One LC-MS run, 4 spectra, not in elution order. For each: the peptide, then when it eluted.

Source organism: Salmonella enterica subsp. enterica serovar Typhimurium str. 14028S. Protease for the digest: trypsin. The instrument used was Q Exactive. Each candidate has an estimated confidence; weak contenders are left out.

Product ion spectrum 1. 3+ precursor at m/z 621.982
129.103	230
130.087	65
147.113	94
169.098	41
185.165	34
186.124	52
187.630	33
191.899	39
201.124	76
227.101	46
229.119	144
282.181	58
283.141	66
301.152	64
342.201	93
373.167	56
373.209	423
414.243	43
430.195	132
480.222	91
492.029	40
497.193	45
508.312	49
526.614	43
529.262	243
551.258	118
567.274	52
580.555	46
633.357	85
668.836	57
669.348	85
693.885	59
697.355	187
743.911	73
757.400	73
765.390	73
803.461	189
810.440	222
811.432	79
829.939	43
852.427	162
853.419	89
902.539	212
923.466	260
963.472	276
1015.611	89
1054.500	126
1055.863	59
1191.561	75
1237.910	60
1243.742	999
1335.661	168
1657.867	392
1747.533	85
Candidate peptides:
  DGKEVPALMAGGHLDPEK - near certain
Annotation: 129.103 -> y1-H2O | 130.087 -> y1-NH3 | 147.113 -> y1 | 282.181 -> internal PAL | 283.141 -> b3-H2O | 301.152 -> b3 | 373.209 -> y3 | 430.195 -> b4 | 529.262 -> b5 | 697.355 -> b7 | 810.440 -> b8 | 852.427 -> y8 | 923.466 -> y9 | 1054.500 -> y10 | 1335.661 -> y13
RT: 75.1 min

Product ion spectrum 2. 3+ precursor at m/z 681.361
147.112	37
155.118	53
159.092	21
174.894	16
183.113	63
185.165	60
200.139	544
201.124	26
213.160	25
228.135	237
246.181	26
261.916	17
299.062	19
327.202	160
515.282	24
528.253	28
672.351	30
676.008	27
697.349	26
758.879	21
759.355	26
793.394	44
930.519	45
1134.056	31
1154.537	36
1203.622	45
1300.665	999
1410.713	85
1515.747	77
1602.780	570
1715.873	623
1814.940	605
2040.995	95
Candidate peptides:
  NIVISSQPGTDDRVQWVK - near certain
Annotation: 147.112 -> y1 | 159.092 -> imm. W | 183.113 -> internal IS-H2O | 185.165 -> internal IV-CO | 200.139 -> a2 | 201.124 -> internal IS | 213.160 -> internal IV | 228.135 -> b2 | 246.181 -> y2 | 327.202 -> b3 | 930.519 -> y7 | 1203.622 -> y10 | 1300.665 -> y11 | 1410.713 -> y12-H2O | 1515.747 -> y13 | 1602.780 -> y14 | 1715.873 -> y15 | 1814.940 -> y16
RT: 84.5 min

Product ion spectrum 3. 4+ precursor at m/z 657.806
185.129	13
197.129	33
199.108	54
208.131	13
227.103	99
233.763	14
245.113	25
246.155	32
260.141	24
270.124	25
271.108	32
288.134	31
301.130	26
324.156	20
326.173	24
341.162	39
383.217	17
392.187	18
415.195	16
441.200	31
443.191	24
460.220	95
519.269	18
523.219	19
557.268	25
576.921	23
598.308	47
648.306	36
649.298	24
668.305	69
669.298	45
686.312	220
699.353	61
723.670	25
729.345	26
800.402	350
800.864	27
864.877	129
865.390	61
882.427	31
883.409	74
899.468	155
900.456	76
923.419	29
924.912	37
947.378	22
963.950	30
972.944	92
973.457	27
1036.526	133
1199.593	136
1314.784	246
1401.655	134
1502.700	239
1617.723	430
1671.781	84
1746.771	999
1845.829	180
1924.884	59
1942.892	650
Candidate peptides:
  WTATPEPVEDTSDYHVTTSQHAR - near certain
Annotation: 197.129 -> internal PV | 199.108 -> internal TP | 227.103 -> internal PE | 246.155 -> y2 | 260.141 -> a2 | 270.124 -> b2-H2O | 288.134 -> b2 | 301.130 -> internal YH | 324.156 -> internal PEP | 326.173 -> internal EPV | 341.162 -> b3-H2O | 383.217 -> y3 | 392.187 -> y7-NH3 2+ | 441.200 -> internal PVED | 460.220 -> b4 | 557.268 -> b5 | 598.308 -> y5 | 648.306 -> y17 3+ | 649.298 -> y11-NH3 2+ | 668.305 -> b6-H2O | 686.312 -> b6 | 699.353 -> y6 | 723.670 -> y19 3+ | 800.402 -> y7 | 800.864 -> y14-NH3 2+ | 864.877 -> y15-H2O 2+ | 865.390 -> y15-NH3 2+ | 882.427 -> b8 | 899.468 -> y8 | 923.419 -> y16 2+ | 1036.526 -> y9 | 1199.593 -> y10 | 1401.655 -> y12 | 1502.700 -> y13 | 1617.723 -> y14 | 1746.771 -> y15 | 1845.829 -> y16 | 1924.884 -> y17-H2O | 1942.892 -> y17
RT: 71.5 min

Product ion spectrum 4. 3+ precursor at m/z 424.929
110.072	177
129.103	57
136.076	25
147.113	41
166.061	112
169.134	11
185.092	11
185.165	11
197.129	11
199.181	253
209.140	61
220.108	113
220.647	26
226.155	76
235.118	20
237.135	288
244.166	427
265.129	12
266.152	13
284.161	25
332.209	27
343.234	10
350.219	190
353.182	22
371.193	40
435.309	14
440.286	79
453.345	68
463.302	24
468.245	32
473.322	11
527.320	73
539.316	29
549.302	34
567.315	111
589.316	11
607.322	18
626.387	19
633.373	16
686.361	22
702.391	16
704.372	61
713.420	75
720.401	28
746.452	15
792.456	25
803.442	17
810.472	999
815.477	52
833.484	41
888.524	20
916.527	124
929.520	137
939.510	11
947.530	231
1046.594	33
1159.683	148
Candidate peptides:
  LLVHPSVSPVPK - near certain
Annotation: 110.072 -> imm. H | 129.103 -> y1-H2O | 147.113 -> y1 | 169.134 -> internal PV-CO | 185.092 -> internal PS | 197.129 -> internal PV | 199.181 -> a2 | 209.140 -> internal VH-CO | 220.647 -> y4 2+ | 226.155 -> y2-H2O | 235.118 -> internal HP | 237.135 -> internal VH | 244.166 -> y2 | 266.152 -> internal PSV-H2O | 284.161 -> internal PSV | 343.234 -> y3 | 350.219 -> internal LVH | 371.193 -> internal PSVS | 435.309 -> a4 | 440.286 -> y4 | 463.302 -> b4 | 468.245 -> internal PSVSP | 527.320 -> y5 | 567.315 -> internal PSVSPV | 626.387 -> y6 | 713.420 -> y7 | 746.452 -> b7 | 792.456 -> y8-H2O | 810.472 -> y8 | 815.477 -> b8-H2O | 833.484 -> b8 | 929.520 -> y9-H2O | 947.530 -> y9 | 1046.594 -> y10 | 1159.683 -> y11
RT: 65.1 min